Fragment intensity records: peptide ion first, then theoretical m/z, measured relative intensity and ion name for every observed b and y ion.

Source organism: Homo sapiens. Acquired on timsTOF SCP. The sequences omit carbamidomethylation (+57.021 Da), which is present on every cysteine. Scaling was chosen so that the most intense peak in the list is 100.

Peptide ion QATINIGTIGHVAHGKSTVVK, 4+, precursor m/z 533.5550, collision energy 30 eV
446.297,100% y4
528.278,33% b5
533.329,51% y5
610.349,94% y12^2+
638.854,93% b13^2+
666.891,88% y13^2+
717.415,48% y14^2+
718.446,59% y7
745.926,94% y15^2+
799.431,91% b8
843.458,68% b17^2+
859.489,78% y17^2+
926.542,35% y9
1025.610,43% y10

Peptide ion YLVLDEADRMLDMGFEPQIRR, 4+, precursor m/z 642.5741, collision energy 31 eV
277.155,99% b2
335.211,100% y5^2+
376.223,17% b3
399.733,100% y6^2+
501.778,81% y8^2+
567.298,87% y9^2+
669.415,80% y5

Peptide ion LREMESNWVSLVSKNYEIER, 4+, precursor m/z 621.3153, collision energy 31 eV
270.192,37% b2
304.162,22% y2
399.235,55% b3
417.246,45% y3
476.248,36% y7^2+
519.764,33% y8^2+
530.276,6% b4
546.288,13% y4
569.299,44% y9^2+
616.790,57% b10^2+
625.841,41% y10^2+
659.318,43% b5
669.357,100% y11^2+
709.352,40% y5
718.891,42% y12^2+
746.350,31% b6
823.394,54% y6
860.393,66% b7
951.489,23% y7
1038.521,53% y8
1046.472,40% b8
1137.590,20% y9

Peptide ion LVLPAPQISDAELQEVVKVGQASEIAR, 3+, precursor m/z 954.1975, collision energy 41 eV
213.160,69% b2
326.244,89% b3
359.240,29% y3
423.297,33% b4
494.334,79% b5
529.801,85% y10^2+
575.315,56% y5
579.336,92% y11^2+
719.445,76% b7
774.410,67% y7
813.962,65% y15^2+
831.432,21% y8
930.500,40% y9
971.516,56% y18^2+
1015.032,100% y19^2+
1044.091,24% b20^2+
1058.595,53% y10
1071.574,44% y20^2+
1135.603,40% y21^2+
1184.129,56% y22^2+
1268.174,45% y24^2+
1604.853,11% b15